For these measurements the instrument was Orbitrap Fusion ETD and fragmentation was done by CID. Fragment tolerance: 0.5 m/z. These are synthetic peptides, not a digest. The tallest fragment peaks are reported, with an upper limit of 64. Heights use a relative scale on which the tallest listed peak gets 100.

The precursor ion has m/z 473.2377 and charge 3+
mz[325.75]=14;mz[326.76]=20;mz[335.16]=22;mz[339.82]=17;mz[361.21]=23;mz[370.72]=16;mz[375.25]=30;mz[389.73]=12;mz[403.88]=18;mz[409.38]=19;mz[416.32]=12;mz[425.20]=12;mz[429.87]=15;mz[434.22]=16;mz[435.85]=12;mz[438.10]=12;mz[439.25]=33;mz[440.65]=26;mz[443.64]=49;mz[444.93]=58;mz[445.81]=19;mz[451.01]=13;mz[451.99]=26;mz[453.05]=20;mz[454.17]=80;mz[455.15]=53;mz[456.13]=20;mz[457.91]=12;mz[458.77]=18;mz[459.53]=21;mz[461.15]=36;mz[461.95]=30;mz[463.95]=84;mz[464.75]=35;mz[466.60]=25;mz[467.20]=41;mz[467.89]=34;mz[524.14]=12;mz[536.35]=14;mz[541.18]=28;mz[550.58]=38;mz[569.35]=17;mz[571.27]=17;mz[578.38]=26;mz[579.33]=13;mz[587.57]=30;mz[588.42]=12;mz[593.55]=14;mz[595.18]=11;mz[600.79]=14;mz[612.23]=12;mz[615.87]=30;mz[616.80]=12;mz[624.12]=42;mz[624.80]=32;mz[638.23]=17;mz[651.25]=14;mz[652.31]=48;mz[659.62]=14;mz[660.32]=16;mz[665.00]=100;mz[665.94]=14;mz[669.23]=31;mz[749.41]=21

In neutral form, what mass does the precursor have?
Computed: 1416.691 Da. Method: (m/z − 1.00728) × 3.

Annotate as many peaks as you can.
541.18: y5, 612.23: y6, 669.23: y7, 335.16: y7^2, 370.72: y8^2, 624.12: y12^2, 749.41: b7, 375.25: b7^2, 403.88: b8^2, 439.25: b9^2, 467.89: b10^2, 536.35: b11^2, 600.79: b12^2, 665.00: b13^2

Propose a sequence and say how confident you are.
VALHWAAGAGHEQA (0.99)

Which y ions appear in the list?
y5, y6, y7, y8 and y12.

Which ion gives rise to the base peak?
m/z 665.00 = b13^2; the first 13 residues (VALHWAAGAGHEQ), charge 2+.

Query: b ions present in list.
b7, b8, b9, b10, b11, b12 and b13.

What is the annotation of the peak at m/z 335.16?
It is y7^2 at m/z 335.16: the last 7 residues (GAGHEQA), charge 2+.